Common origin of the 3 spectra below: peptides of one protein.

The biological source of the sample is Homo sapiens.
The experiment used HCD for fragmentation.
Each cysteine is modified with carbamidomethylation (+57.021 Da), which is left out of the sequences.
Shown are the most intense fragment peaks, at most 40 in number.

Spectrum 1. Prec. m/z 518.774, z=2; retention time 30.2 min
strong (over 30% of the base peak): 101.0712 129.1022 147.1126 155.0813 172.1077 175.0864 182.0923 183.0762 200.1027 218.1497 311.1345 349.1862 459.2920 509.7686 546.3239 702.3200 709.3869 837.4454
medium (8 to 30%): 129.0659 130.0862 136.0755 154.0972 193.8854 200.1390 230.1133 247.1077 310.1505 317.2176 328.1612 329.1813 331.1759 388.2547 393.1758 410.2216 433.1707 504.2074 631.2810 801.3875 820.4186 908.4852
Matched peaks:
147.1126: y1+ +K
218.1497: y2+ +A
317.2176: y3+ +V
388.2547: y4+ +A
459.2920: y5+ +A
546.3239: y6+ +S
709.3869: y7+ +Y
837.4454: y8+ +Q
908.4852: y9+ +A
200.1027: b2+ +QA
328.1612: b3+ +Q
129.1022: y1-H2O+
130.0862: y1-NH3+
200.1390: y2-H2O+
820.4186: y8-NH3+
410.2216: y8-H2O++
182.0923: b2-H2O+
183.0762: b2-NH3+
310.1505: b3-H2O+
311.1345: b3-NH3+
631.2810: b6-H2O+
702.3200: b7-H2O+
801.3875: b8-H2O+
101.0712: a1+
172.1077: a2+
509.7686: parent-H2O++
230.1133: int. SAA
329.1813: int. SAAV
393.1758: int. YSAA
136.0755: Y immonium
Proposed peptide: QAQYSAAVAK, almost certain

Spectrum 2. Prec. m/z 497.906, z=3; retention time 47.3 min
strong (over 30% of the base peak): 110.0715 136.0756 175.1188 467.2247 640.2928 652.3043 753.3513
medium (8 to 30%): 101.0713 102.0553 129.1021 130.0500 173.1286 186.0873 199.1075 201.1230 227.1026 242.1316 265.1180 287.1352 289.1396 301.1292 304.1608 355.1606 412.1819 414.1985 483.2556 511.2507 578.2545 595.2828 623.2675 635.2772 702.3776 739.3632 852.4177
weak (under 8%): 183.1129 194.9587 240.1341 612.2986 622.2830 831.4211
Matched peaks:
175.1188: y1+ +R
304.1608: y2+ +E
467.2247: y3+ +Y
595.2828: y4+ +Q
652.3043: y5+ +G
753.3513: y6+ +T
852.4177: y7+ +V
227.1026: b2+ +PE
355.1606: b3+ +Q
412.1819: b4+ +G
511.2507: b5+ +V
640.2928: b6+ +E
739.3632: b7+ +V
287.1352: y2-NH3+
578.2545: y4-NH3+
289.1396: y4-H2O++
635.2772: y5-NH3+
622.2830: b6-H2O+
623.2675: b6-NH3+
199.1075: a2+
483.2556: a5+
612.2986: a6+
173.1286: int. VT-CO
183.1129: int. VT-H2O
186.0873: int. QG
201.1230: int. VT
414.1985: int. EQGV
101.0713: Q immonium
102.0553: E immonium
136.0756: Y immonium
Proposed peptide: PEQGVEVTGQYER, almost certain

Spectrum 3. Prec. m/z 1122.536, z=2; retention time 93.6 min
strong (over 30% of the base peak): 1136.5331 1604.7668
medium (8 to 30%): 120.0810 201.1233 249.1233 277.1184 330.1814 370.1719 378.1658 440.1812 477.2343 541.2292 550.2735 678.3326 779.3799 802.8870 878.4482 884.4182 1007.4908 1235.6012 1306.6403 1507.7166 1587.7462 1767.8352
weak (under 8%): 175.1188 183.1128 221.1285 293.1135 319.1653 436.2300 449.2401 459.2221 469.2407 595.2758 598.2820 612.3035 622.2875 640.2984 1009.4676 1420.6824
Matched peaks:
175.1188: y1+ +R
436.2300: y3+ +NF
550.2735: y4+ +N
678.3326: y5+ +Q
779.3799: y6+ +T
878.4482: y7+ +V
1007.4908: y8+ +E
1136.5331: y9+ +E
1235.6012: y10+ +V
1306.6403: y11+ +A
1420.6824: y12+ +N
1507.7166: y13+ +S
1604.7668: y14+ +P
802.8870: y14++
1767.8352: y15+ +Y
884.4182: y15++
201.1233: b2+ +VT
477.2343: b4+ +FE
640.2984: b5+ +Y
1009.4676: b9+
1587.7462: y14-NH3+
183.1128: b2-H2O+
330.1814: b3-H2O+
459.2221: b4-H2O+
622.2875: b5-H2O+
449.2401: a4+
612.3035: a5+
221.1285: int. TF-CO
249.1233: int. TF
277.1184: int. FE
293.1135: int. EY
370.1719: int. PSNA
378.1658: int. TFE
440.1812: int. FEY
469.2407: int. PSNAV
541.2292: int. TFEY
598.2820: int. PSNAVE
120.0810: F immonium
Proposed peptide: VTFEYPSNAVEEVTQNNFR, almost certain

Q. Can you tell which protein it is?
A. Inter-alpha-trypsin inhibitor heavy chain H4 (ITIH4, Q14624).

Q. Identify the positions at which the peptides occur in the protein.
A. QAQYSAAVAK (102-111), VTFEYPSNAVEEVTQNNFR (465-483), PEQGVEVTGQYER (763-775).

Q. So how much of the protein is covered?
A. The sequence coverage is 42 of 930 residues, equal to 5%.